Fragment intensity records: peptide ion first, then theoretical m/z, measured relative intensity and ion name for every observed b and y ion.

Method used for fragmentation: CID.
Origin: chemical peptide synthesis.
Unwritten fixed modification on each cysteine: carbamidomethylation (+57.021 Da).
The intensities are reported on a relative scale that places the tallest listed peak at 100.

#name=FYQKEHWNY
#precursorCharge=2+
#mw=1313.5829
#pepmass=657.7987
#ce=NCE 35
m/z|norm. int.|ion
284.150|11|b4^2+
296.124|9|y2
310.135|1|y4^2+
311.139|13|b2
417.201|1|b6^2+
439.198|13|b3
482.203|13|y3
502.733|12|y7^2+
510.240|12|b7^2+
567.262|100|b8^2+
567.293|100|b4
584.265|24|y8^2+
619.262|14|y4
696.335|12|b5
748.305|9|y5
833.394|44|b6
876.400|29|y6
1004.458|24|y7
1019.473|28|b7
1133.516|1|b8
1167.522|2|y8

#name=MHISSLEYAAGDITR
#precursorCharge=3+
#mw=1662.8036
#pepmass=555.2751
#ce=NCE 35
m/z|norm. int.|ion
175.119|6|y1
195.129|1|y3^2+
235.115|4|b4^2+
269.107|3|b2
276.167|13|y2
281.153|1|y5^2+
316.672|6|y6^2+
335.173|2|b6^2+
352.190|13|y7^2+
382.191|3|b3
389.251|33|y3
399.694|5|b7^2+
433.722|21|y8^2+
469.223|4|b4
481.226|47|b8^2+
498.243|6|y9^2+
504.278|30|y4
516.745|97|b9^2+
552.263|1|b10^2+
561.299|91|y5
580.774|30|b11^2+
598.301|2|y11^2+
632.336|100|y6
638.287|16|b12^2+
641.817|2|y12^2+
669.339|7|b6
694.829|26|b13^2+
698.359|4|y13^2+
703.373|39|y7
745.353|18|b14^2+
766.889|2|y14^2+
798.381|20|b7
866.437|6|y8
961.445|10|b8
995.479|1|y9
1032.482|7|b9
1103.519|1|b10
1160.541|1|b11
1275.567|1|b12
1388.651|1|b13

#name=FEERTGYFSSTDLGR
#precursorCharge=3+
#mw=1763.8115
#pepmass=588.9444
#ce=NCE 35
m/z|norm. int.|ion
173.116|1|y3^2+
175.119|4|y1
230.629|3|y4^2+
232.140|10|y2
277.118|15|b2
281.153|3|y5^2+
324.669|3|y6^2+
332.158|5|b5^2+
345.224|27|y3
360.669|4|b6^2+
368.185|10|y7^2+
406.161|6|b3
441.719|61|y8^2+
442.201|61|b7^2+
460.251|43|y4
515.735|73|b8^2+
523.251|7|y9^2+
551.762|10|y10^2+
559.251|86|b9^2+
561.299|81|y5
562.262|29|b4
602.767|20|b10^2+
648.331|73|y6
653.291|14|b11^2+
663.310|4|b5
680.336|8|y12^2+
710.804|37|b12^2+
720.331|4|b6
735.363|100|y7
744.857|78|y13^2+
767.346|16|b13^2+
795.857|18|b14^2+
809.379|58|y14^2+
882.432|19|y8
883.394|47|b7
1030.463|34|b8
1045.495|5|y9
1102.516|1|y10
1117.495|6|b9
1204.527|2|b10
1420.602|2|b12